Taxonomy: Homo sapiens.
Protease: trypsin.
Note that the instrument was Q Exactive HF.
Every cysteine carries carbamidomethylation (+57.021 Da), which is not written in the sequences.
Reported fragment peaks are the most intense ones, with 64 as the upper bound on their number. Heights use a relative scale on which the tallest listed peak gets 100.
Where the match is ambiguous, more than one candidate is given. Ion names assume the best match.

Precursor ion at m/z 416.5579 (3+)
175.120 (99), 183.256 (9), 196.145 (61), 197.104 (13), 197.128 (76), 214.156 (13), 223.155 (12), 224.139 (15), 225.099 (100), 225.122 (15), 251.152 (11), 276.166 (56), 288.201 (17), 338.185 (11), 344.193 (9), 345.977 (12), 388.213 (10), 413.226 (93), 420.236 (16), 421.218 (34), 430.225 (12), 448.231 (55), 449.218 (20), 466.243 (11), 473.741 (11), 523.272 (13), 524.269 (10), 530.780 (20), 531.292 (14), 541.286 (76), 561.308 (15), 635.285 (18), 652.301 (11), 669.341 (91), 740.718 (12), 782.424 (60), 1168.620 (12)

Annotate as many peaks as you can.
- y1, 175.120
- y2, 276.166
- y3, 413.226
- y4, 541.286
- y5, 669.341
- y6, 782.424
- b4, 466.243
- y4-H2O, 523.272
- b2-H2O, 224.139
- b2-NH3, 225.122
- b4-H2O, 448.231
- b4-NH3, 449.218
- b5-H2O, 561.308
- a2, 214.156
- int SH-CO, 197.104
- int HL-CO, 223.155
- int SH, 225.099
- int HL, 251.152
- int LSH, 338.185

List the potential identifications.
QLSHLQQHTR
Confidence in the match: very high, 99%

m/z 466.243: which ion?
m/z 466.243 is due to b4, that is, the first 4 residues (QLSH), charge 1+.

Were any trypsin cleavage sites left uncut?
No.